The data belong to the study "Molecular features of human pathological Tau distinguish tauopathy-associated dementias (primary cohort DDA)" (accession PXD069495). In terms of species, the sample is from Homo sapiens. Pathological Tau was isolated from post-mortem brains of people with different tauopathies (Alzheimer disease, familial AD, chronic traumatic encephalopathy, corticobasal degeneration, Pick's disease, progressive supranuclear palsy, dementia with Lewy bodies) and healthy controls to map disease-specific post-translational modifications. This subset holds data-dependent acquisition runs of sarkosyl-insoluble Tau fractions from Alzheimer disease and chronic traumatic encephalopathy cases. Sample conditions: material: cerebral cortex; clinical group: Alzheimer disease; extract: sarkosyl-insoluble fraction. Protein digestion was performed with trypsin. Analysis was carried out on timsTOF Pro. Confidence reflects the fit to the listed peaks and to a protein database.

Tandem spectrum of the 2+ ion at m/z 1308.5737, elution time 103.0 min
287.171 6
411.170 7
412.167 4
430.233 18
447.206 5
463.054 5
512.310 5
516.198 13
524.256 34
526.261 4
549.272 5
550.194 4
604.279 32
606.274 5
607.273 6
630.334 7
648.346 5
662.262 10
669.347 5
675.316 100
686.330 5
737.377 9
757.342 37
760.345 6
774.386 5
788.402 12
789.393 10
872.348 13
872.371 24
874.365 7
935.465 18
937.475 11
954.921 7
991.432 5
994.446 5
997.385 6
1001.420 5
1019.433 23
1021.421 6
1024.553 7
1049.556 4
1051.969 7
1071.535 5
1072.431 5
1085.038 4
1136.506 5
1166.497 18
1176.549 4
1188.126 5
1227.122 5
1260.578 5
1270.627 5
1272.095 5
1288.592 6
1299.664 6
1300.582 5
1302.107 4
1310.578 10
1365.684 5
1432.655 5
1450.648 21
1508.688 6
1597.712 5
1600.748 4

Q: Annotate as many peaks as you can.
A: y4 at 430.233, b4 at 516.198, y5 at 604.279, y6 at 675.316, b6 at 757.342, y7 at 788.402, b7 at 872.371, y8 at 935.465, y17(2+) at 994.446, b8-H2O at 1001.420, b8 at 1019.433, b9 at 1166.497, y11-H2O at 1260.578, y13-H2O at 1432.655, y13 at 1450.648, y14 at 1597.712

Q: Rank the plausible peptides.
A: (-17.03)-QVMC(+71.04)LQDFFGDDDIFIAC(+71.04)GPEK (0.99)